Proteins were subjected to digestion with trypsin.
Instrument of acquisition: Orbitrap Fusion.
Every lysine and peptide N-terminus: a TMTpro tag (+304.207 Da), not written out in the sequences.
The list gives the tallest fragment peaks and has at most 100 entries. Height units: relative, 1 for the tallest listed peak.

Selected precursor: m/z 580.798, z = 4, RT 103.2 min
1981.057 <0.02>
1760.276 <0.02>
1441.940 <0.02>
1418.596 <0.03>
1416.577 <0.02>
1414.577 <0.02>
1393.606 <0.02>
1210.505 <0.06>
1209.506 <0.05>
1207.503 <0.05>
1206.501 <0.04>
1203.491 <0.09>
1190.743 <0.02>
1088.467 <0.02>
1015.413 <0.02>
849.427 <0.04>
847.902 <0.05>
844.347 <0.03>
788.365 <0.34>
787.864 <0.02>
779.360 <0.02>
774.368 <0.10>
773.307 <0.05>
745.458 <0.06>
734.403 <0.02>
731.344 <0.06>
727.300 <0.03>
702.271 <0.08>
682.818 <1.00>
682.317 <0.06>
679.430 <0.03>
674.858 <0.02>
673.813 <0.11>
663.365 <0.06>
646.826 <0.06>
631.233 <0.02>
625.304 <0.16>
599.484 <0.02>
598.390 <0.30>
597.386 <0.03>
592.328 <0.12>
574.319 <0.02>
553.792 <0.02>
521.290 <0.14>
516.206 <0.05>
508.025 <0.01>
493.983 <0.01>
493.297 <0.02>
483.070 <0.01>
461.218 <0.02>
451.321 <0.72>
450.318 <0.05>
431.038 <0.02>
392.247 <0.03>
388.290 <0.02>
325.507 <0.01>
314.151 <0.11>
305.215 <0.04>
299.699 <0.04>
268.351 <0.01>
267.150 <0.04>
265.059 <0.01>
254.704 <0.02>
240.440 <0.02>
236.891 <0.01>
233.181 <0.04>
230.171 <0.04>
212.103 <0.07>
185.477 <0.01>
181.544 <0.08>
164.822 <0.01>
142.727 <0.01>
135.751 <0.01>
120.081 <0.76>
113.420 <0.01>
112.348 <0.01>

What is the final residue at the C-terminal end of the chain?
K (lysine).

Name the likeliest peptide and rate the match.
SEAAADREDDPNFFK
Confidence in the match: very strong, 99%

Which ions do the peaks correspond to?
immonium F (120.08), internal PN (212.10), y2^2 (299.70), intact tag (305.22), b1 (392.25), y1 (451.32), a2 (493.30), internal DRED (516.21), b2 (521.29), b3-H2O (574.32), b3 (592.33), y2 (598.39), b9^2 (625.30), b4 (663.37), b10-H2O^2 (673.81), b10^2 (682.82), b11^2 (731.34), b5 (734.40), y3 (745.46), b12-H2O^2 (779.36), b12^2 (788.37), b6 (849.43)

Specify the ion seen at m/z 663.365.
The identity of the m/z 663.365 peak is b4: the first 4 residues (SEAA), charge 1+.

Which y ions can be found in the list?
y1, y2 and y3.